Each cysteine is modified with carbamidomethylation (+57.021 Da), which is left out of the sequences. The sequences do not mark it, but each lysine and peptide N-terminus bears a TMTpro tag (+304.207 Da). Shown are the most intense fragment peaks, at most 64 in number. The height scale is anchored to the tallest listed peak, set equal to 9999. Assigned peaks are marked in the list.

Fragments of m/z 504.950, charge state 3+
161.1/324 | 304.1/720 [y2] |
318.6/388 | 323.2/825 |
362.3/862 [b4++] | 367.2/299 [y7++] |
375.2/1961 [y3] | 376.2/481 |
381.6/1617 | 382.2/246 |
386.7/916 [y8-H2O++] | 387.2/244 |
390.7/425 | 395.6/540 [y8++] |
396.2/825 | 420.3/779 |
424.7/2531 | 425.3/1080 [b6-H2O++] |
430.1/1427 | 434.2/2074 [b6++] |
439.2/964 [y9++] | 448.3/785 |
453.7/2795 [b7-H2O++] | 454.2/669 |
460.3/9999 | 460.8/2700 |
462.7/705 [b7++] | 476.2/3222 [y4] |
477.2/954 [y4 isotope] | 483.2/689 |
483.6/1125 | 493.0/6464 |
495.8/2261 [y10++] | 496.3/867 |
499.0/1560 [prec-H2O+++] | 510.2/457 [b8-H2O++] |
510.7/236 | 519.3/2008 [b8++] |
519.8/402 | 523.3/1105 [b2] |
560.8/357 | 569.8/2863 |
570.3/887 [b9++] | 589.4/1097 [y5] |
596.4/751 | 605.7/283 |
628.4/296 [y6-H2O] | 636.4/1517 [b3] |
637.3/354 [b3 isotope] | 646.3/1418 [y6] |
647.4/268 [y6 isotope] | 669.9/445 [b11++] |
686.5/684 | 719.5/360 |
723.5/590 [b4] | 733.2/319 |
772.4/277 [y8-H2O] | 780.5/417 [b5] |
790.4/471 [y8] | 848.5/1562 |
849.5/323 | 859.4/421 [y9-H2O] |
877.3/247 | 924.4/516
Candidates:
#1 AFLSGSGLTAER, almost certain, 99%
Theoretical neutral mass: 1511.8268 Da | Share of listed intensity explained: 44% | Bond coverage: 10 of 11 | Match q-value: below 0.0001 | Precursor neutral mass: 1511.828 Da | Stretches of unproven order: A1-F2

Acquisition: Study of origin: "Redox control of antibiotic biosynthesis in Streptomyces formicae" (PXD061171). Sample from Streptomyces formicae. Experimental condition: material: whole-cell biomass; medium: SFM agar; time: 5 days growth. Proteins were subjected to digestion with trypsin. Instrument used: Orbitrap Eclipse. Fragmentation used: CID. Low-resolution MS/MS; allow 0.5 m/z on fragment masses.